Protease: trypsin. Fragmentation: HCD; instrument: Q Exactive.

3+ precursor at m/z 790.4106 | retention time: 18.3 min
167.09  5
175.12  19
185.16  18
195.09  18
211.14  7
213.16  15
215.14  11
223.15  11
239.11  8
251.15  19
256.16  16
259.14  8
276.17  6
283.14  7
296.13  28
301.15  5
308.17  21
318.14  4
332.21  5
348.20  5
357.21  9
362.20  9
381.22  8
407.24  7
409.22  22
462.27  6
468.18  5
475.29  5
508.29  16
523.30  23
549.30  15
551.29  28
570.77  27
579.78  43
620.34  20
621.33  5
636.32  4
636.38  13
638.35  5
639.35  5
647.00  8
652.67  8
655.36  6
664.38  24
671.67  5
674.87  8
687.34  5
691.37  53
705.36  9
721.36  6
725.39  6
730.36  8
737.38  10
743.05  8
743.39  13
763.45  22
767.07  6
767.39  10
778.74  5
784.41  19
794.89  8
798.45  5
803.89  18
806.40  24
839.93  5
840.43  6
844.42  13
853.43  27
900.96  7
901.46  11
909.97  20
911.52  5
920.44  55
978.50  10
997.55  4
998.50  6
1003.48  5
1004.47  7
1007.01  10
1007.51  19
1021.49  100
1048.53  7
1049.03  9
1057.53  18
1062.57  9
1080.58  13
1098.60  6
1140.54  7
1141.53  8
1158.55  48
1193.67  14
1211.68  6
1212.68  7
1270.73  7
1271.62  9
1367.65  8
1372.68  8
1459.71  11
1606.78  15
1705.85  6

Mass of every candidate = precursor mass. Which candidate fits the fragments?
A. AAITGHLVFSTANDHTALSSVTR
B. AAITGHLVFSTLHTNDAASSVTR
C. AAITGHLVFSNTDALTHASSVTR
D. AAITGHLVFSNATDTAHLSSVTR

Option B: AAITGHLVFSTLHTNDAASSVTR. Ion types: b and y; matched: 24 for A, 34 for B, 22 for C and 21 for D.

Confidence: secure
Marked peaks:
167.09: GH-CO internal
175.12: y1
185.16: LV-CO internal
195.09: GH internal
213.16: LV internal
215.14: IT internal
223.15: HL-CO internal
239.11: HT internal
251.15: HL internal
256.16: b3
259.14: y2-NH3
276.17: y2
296.13: TGH internal
308.17: GHL internal
357.21: b4
407.24: GHLV internal
409.22: ITGH internal
462.27: y4
468.18: HTND internal
523.30: a6
549.30: y5
551.29: b6
570.77: y11-H2O^2
579.78: y11^2
620.34: y6
636.32: y12^2
636.38: a7
664.38: b7
674.87: b13^2
691.37: y7
705.36: y20^3
721.36: y14-H2O^2
725.39: b14^2
730.36: y14^2
743.05: y21^3
743.39: y21^3+i
763.45: b8
784.41: precursor-H2O^3
794.89: y15-H2O^2
803.89: y15^2
806.40: y8
839.93: b16^2
840.43: b16^2+i
844.42: y16-H2O^2
853.43: y16^2
900.96: y17-H2O^2
901.46: y17-NH3^2
909.97: y17^2
920.44: y9
978.50: y18^2
997.55: b10
998.50: y19-NH3^2
1003.48: y10-H2O
1007.01: y19^2
1007.51: y19^2+i
1021.49: y10
1048.53: y20-H2O^2
1049.03: y20-NH3^2
1057.53: y20^2
1080.58: b11-H2O
1098.60: b11
1140.54: y11-H2O
1141.53: y11-H2O+i
1158.55: y11
1193.67: b12-H2O
1211.68: b12
1212.68: b12+i
1372.68: y13
1459.71: y14
1606.78: y15
1705.85: y16